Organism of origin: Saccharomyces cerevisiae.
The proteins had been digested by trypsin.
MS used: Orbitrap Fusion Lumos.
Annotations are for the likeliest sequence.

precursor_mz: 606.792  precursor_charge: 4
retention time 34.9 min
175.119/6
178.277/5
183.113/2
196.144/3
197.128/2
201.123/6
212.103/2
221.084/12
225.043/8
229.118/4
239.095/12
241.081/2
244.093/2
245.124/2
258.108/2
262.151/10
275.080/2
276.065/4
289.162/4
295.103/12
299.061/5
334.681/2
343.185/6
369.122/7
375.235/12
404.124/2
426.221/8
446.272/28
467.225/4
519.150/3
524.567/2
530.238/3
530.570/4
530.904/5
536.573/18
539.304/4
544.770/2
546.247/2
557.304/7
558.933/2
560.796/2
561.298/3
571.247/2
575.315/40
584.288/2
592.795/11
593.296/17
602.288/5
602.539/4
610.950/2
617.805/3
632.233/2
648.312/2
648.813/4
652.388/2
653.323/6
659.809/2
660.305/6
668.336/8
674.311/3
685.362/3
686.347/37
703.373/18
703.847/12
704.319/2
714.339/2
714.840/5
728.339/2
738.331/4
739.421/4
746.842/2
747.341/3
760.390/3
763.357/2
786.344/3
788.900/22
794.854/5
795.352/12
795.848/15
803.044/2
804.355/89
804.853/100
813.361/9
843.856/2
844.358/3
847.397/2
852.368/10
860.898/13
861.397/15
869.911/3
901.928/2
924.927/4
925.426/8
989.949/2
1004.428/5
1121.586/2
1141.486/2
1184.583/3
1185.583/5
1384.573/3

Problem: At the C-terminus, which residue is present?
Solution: That is arginine (R).

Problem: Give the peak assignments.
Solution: y(1) +R 175.119, y(2) +S 262.151, y(3) +L 375.235, y(4) +A 446.272, y(5) +E 575.315, y(6) +Q 703.373, y(11) 2+ 617.805, b(9) 2+ 546.247, b(11) 2+ +VE 660.305, b(13) 2+ +SS 747.341, b(14) 2+ +D 804.853, b(15) 2+ +I 861.397, b(16) 2+ +Q 925.426, b(17) 2+ +E 989.949, y(2)-NH3 245.124, y(5)-H2O 557.304, y(6)-H2O 685.362, y(6)-NH3 686.347, y(6)-H2O 2+ 343.185, y(10)-NH3 2+ 544.770, y(16)-NH3 2+ 901.928, b(13)-H2O 2+ 738.331, b(14)-H2O 2+ 795.848, b(15)-H2O 2+ 852.368, a(2) 197.128, precursor-H2O 4+ 602.288, precursor-NH3 4+ 602.539, LS-H2O internal 183.113, LS internal 201.123, VE internal 229.118, NE internal 244.093, QE internal 258.108

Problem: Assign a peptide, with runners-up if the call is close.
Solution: (pyro)-QINEHSQDRVESSDIQEALSR
Match confidence: very strong

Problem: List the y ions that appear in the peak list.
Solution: y1, y2, y3, y4, y5, y6 and y11.

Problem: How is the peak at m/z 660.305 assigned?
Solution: m/z 660.305, ion b(11) 2+, the first 11 residues (QINEHSQDRVE), charge 2+.

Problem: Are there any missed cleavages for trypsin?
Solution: Yes, 1; the enzyme did not cut after R9.

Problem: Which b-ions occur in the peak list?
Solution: b9, b11, b13, b14, b15, b16 and b17.